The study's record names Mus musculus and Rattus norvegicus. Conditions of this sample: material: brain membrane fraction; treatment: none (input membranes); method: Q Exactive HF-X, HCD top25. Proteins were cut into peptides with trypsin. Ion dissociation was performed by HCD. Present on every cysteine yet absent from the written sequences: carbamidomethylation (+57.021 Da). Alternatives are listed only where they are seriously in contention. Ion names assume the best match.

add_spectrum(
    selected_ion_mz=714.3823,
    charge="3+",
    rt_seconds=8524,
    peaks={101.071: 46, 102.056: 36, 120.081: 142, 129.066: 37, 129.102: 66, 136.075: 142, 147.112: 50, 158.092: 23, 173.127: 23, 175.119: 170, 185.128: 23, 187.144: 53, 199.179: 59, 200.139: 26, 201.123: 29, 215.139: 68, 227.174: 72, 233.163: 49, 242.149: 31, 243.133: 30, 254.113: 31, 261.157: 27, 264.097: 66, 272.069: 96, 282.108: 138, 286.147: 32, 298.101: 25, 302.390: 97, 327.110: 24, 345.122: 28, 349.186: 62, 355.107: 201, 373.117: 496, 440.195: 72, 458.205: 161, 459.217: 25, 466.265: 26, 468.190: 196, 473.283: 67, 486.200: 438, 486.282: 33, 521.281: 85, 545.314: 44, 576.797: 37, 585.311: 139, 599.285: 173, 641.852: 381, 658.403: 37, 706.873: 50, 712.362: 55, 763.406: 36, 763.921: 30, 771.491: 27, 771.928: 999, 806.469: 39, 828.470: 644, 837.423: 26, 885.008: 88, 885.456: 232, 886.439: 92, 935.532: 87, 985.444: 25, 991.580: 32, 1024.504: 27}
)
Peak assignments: 175.119 y1 +R; 473.283 y4 +VAQ; 885.456 y7 +PWE; 521.281 y8²⁺ +R; 585.311 y9²⁺ +Q; 641.852 y10²⁺ +L; 771.928 y12²⁺ +LF; 828.470 y13²⁺ +L; 885.008 y14²⁺ +L; 935.532 y15²⁺ +T; 272.069 b2 +[-17.0265]-QC; 373.117 b3 +T; 486.200 b4 +L; 599.285 b5 +L; 712.362 b6 +L; 158.092 y1-NH3; 286.147 y2-NH3; 576.797 y9-NH3²⁺; 706.873 y11-NH3²⁺; 355.107 b3-H2O; 468.190 b4-H2O; 345.122 a3; 458.205 a4; 187.144 int. TL-CO; 199.179 int. LL-CO; 215.139 int. TL; 227.174 int. LL; 233.163 int. LF-CO; 242.149 int. LQ; 261.157 int. LF; 545.314 int. FLQR; 101.071 immonium Q; 102.056 immonium E; 120.081 immonium F
What it could be: {"[-17.0265]-QCTLLLFLQRPWEVAQR": 0.99}
Molecular formula: C98H153N27O25S
Error: -0.0 ppm
Bond coverage: 11 of 16
Residues the ladder does not order: Q1-C2, P11-E13, V14-Q16